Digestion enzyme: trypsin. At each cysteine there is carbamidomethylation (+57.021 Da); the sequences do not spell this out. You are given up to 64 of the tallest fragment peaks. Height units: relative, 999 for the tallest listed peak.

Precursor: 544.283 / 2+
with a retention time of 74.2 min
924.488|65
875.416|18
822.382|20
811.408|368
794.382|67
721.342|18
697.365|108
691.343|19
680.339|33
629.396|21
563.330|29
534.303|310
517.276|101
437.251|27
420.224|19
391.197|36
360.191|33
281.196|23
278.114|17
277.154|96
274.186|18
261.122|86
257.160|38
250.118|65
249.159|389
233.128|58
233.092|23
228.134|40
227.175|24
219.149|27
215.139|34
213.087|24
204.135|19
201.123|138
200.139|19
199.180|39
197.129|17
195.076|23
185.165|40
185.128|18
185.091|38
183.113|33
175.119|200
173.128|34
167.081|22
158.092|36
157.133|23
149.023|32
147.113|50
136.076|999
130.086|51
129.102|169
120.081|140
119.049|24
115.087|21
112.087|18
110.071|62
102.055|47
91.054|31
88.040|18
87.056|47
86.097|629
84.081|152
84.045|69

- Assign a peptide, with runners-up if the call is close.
    YLNYPYVR | secure, 99%

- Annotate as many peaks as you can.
  175.119 is y1 | 274.186 is y2 | 437.251 is y3 | 534.303 is y4 | 697.365 is y5 | 811.408 is y6 | 924.488 is y7 | 277.154 is b2 | 391.197 is b3 | 158.092 is y1-NH3 | 257.160 is y2-NH3 | 420.224 is y3-NH3 | 517.276 is y4-NH3 | 680.339 is y5-NH3 | 794.382 is y6-NH3 | 249.159 is a2 | 200.139 is int LN-CO | 228.134 is int LN | 233.128 is int YP-CO | 250.118 is int NY-CO | 261.122 is int YP | 278.114 is int NY | 360.191 is int PYV | 86.097 is imm(L/I) | 87.056 is imm(N) | 112.087 is imm(R-NH3) | 136.076 is imm(Y)